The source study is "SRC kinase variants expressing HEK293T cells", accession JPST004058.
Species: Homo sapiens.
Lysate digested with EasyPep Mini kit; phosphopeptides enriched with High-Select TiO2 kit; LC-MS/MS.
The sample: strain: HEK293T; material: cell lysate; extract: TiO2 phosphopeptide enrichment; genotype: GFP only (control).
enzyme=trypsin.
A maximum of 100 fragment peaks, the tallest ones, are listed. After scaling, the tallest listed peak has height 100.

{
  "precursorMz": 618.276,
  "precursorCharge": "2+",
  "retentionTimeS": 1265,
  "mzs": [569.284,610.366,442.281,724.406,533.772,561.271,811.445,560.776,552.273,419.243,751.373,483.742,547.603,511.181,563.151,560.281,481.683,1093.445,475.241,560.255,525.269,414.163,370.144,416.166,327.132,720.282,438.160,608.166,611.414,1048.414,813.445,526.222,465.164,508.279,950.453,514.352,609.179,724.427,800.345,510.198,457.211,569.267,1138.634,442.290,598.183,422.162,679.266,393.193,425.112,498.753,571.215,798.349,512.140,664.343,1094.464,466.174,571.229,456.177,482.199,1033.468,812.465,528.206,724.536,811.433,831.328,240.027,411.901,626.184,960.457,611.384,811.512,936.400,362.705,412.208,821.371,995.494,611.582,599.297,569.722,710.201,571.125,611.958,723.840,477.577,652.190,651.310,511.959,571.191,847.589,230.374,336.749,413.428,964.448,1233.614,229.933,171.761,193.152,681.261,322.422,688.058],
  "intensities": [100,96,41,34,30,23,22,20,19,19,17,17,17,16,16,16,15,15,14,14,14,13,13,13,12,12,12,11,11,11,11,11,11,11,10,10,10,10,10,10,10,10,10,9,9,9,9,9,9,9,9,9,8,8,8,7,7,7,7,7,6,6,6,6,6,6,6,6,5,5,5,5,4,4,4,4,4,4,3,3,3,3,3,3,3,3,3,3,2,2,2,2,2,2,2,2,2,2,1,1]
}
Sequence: AAS(ph)DSNPAGPLR
Reliability: 99%
Modifications: phosphorylation on S3
Elemental formula: C47H79N16O21P
Theoretical neutral mass: 1234.5343 Da
Explained intensity: 36%
Bonds covered: 4 of 11
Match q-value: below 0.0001
Residues the ladder does not order: A1-D4, P7-A8, G9-R12
Annotation:
- 327.132: b4-H3PO4
- 362.705: y7++
- 414.163: b5-H3PO4
- 425.112: b4
- 442.281: y4
- 512.140: b5
- 528.206: b6-H3PO4
- 533.772: y11-H3PO4++
- 569.284: precursor-H3PO4++
- 608.166: b6-H2O
- 610.366: y6
- 626.184: b6
- 724.406: y7
- 811.445: y8
- 995.494: y10-H3PO4